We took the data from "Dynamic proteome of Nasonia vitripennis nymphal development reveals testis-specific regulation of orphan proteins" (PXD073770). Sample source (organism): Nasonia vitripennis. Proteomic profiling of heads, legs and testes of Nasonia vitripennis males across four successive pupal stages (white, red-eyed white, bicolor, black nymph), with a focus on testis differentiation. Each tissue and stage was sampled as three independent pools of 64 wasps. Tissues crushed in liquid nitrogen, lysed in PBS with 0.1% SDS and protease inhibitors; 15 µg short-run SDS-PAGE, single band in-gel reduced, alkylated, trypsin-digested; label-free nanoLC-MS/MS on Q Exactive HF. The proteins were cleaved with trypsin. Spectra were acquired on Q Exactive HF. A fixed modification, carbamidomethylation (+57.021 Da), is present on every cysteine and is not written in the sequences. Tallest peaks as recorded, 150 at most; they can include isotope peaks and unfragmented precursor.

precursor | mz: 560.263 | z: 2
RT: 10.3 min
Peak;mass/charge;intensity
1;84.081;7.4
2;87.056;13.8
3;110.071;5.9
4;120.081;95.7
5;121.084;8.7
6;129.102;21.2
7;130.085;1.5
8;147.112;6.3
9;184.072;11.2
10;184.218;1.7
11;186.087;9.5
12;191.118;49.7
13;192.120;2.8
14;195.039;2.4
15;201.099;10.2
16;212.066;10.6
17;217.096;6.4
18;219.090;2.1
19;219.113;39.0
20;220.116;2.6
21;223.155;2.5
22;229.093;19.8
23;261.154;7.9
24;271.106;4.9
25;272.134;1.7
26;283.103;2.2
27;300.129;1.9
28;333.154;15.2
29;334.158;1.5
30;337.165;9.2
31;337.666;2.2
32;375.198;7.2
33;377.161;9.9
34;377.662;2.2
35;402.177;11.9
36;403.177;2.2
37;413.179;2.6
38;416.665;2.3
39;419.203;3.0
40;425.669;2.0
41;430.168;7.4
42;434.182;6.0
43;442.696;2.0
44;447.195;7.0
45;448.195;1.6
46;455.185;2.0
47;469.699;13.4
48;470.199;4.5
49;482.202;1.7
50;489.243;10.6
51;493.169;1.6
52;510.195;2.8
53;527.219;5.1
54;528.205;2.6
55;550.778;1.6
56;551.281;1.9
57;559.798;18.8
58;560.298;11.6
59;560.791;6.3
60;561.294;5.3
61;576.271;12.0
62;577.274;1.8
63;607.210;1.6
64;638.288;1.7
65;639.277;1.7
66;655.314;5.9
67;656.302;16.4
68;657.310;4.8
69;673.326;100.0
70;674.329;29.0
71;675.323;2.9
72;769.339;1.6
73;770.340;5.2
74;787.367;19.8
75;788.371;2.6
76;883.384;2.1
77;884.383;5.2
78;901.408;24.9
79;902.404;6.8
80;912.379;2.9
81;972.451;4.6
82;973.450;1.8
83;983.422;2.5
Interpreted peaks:
147.11 y1
261.15 y2
375.20 y3
489.24 y4
576.27 y5
673.33 y6
337.17 y6 2+
787.37 y7
901.41 y8
972.45 y9
219.11 b2
333.15 b3
447.20 b4
129.10 y1-H2O
130.09 y1-NH3
655.31 y6-H2O
656.30 y6-NH3
770.34 y7-NH3
884.38 y8-NH3
442.70 y8-NH3 2+
201.10 b2-H2O
430.17 b4-NH3
527.22 b5-NH3
191.12 a2
419.20 a4
186.09 internal AN
229.09 internal NN
300.13 internal ANN
413.18 internal NNPS
84.08 Imm-K-NH3
87.06 Imm-N
120.08 Imm-F
121.08 Imm-F M+1
192.12 a2 M+1
220.12 b2 M+1
334.16 b3 M+1
337.67 y6 2+ M+1
448.20 b4 M+1
577.27 y5 M+1
657.31 y6-NH3 M+1
674.33 y6 M+1
788.37 y7 M+1
902.40 y8 M+1
973.45 y9 M+1
Peptide call: FANNPSNNNK
Probability correct: 99%
Lower-ranked matches: none close
Mods: none; Theoretical neutral mass: 1118.5105 Da; Share of listed intensity explained: 77%; Bonds covered: 9 of 9; Order not shown by the fragments: none